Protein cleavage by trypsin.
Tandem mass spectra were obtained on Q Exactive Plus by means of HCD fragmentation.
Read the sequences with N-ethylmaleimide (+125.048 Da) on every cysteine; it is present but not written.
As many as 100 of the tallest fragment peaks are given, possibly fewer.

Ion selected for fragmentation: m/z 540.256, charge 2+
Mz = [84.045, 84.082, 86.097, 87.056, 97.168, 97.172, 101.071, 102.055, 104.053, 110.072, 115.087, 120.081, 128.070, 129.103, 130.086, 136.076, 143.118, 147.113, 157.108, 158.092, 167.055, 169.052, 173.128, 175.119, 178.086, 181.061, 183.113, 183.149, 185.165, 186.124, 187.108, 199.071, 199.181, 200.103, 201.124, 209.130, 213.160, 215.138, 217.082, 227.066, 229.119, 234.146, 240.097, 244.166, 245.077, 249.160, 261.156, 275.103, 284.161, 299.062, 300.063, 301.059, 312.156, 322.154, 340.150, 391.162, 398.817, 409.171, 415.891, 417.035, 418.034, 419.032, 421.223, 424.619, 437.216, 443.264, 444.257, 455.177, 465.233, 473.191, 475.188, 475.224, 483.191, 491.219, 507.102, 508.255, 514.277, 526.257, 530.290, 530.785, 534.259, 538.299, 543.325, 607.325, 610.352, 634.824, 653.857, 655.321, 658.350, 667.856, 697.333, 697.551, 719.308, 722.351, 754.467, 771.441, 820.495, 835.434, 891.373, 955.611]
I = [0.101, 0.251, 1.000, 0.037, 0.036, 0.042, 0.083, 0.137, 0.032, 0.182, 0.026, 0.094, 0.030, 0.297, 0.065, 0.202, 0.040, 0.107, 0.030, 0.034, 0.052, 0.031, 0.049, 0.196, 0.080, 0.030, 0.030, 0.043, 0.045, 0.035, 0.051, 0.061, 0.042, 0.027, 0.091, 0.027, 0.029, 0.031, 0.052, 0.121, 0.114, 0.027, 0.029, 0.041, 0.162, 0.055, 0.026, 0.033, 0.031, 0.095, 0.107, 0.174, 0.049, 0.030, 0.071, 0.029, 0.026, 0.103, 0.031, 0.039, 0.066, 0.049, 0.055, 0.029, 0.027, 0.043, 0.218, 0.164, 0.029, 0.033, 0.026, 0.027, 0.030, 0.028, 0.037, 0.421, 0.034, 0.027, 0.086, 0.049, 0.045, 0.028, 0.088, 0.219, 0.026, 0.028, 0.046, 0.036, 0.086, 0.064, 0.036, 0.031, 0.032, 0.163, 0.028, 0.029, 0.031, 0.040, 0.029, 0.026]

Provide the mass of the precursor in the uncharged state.
1078.497 Da, calculated as (m/z − 1.00728) × 2.

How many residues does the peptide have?
9 residues in total.

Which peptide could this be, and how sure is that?
1) EDLDVSVM(ox)R, 0.99

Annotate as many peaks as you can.
mz,ion
84.045,imm(E-H2O)
86.097,imm(L/I)
102.055,a1
104.053,imm(M)
157.108,y1-H2O
158.092,y1-NH3
175.119,y1
217.082,a2
227.066,b2-H2O
245.077,b2
322.154,y2
340.150,b3-H2O
421.223,y3
444.257,y4-CH4SO
455.177,b4-H2O
473.191,b4
508.255,y4
543.325,y5-CH4SO
607.325,y5
658.350,y6-CH4SO
722.351,y6
771.441,y7-CH4SO
835.434,y7

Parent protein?
Alpha-mannosidase 2 (alpha-Man-IIa, Q24451), residues 1018 to 1026.

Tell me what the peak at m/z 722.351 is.
The peak at m/z 722.351 is the ion y6, which here means the last 6 residues (DVSVMR), charge 1+.